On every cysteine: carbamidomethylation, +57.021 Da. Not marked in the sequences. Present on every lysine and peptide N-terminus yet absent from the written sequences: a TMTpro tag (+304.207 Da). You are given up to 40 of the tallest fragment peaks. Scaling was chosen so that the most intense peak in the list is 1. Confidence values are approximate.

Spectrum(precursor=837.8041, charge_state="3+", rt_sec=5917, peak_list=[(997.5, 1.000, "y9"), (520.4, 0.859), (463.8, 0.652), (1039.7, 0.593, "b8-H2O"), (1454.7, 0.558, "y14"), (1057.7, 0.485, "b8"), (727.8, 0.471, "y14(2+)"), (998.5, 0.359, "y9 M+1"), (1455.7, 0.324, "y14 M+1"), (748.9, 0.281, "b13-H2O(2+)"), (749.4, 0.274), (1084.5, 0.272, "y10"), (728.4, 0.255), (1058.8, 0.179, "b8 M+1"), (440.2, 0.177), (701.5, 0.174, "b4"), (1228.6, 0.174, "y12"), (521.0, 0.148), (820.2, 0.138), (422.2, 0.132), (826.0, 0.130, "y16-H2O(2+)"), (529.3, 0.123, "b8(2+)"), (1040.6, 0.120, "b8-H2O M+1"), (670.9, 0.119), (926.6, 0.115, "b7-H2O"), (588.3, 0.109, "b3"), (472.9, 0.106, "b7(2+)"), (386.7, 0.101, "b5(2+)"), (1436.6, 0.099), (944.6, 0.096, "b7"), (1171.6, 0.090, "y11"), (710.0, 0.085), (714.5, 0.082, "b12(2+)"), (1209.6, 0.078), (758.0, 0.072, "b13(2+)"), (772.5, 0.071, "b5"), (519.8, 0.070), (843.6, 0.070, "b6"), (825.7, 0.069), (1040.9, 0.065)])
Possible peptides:
1) VLALAATLPEGSSPDPESLLAR 90%
Modified residues: only the fixed ones; Theoretical neutral mass: 2510.3917 Da; Intensity explained: 66%; Bond coverage: 10 of 21; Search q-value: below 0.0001; From protein: Putative DNA-binding protein (KY5_3644, A0A291QAL0); Protein's organism: Streptomyces formicae; Precursor neutral mass: 2510.390 Da

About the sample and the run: The sample is from Streptomyces formicae. Sample details: material: whole-cell biomass; medium: SFM agar; time: 5 days growth. Protein digestion was performed with trypsin. These are CID spectra acquired on Orbitrap Eclipse. Fragments were measured at unit resolution, so match them within 0.5 m/z.